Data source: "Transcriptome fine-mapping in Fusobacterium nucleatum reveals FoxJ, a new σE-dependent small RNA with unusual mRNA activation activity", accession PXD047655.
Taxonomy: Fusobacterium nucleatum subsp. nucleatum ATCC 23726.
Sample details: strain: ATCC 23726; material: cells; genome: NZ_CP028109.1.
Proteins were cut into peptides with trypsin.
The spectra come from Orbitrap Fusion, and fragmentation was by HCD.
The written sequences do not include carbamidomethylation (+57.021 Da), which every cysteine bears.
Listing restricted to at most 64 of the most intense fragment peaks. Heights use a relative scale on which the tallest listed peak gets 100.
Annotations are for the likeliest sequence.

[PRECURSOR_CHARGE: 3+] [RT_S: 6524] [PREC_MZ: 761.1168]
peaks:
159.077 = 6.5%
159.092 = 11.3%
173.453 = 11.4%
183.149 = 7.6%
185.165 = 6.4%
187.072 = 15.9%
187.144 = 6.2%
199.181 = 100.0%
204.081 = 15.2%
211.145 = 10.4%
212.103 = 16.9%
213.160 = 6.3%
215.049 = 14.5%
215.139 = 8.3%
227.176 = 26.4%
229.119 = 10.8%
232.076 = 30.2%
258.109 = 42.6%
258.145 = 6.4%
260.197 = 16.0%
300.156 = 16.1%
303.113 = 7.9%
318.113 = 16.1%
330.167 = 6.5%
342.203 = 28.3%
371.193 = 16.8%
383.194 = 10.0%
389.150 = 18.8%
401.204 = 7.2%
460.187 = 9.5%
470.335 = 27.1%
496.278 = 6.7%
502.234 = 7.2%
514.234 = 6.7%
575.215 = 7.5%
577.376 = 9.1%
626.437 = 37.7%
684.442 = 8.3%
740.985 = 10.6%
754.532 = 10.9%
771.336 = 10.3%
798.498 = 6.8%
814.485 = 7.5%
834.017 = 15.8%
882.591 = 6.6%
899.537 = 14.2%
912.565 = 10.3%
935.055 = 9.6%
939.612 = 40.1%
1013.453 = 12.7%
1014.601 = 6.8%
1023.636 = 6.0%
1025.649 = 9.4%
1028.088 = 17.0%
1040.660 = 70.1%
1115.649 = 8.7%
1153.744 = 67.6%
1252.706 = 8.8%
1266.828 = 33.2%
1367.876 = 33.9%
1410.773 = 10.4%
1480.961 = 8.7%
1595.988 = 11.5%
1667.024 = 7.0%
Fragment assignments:
626.44 y5
754.53 y6
882.59 y7
939.61 y8
1040.66 y9
1153.74 y10
577.38 y10^2
1266.83 y11
1367.88 y12
684.44 y12^2
1480.96 y13
740.99 y13^2
1595.99 y14
798.50 y14^2
1667.02 y15
834.02 y15^2
899.54 y16^2
935.06 y17^2
1028.09 y19^2
227.18 b2
342.20 b3
1023.64 y9-17
199.18 a2
159.08 int TG
183.15 int PL-28
187.07 int DA
187.14 int LT-28
211.15 int PL
215.14 int LT
229.12 int ID
258.11 int DAA
300.16 int IDA
318.11 int MAD
330.17 int DLT
371.19 int IDAA
389.15 int DAAM
401.20 int ADLT
Candidate: LIDAAMADLTIITGQKPLLRK, probability 99%
Modifications: none; Formula: C102H181N27O29S; Intensity explained: 72%; Bonds covered: 15 of 20; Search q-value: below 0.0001; Protein: Large ribosomal subunit protein uL5 (rplE, Q8RIG8); Residues: 53-73
Likely also present: ACATTGVIVSAHTSLGTWPILK, 3+, precursor 761.75. Ions: b2 232.08, y2 260.20, b3 303.11, y4 470.34, y7 814.49, y9 1014.60, y10 1115.65, y11 1252.71, y13 1410.77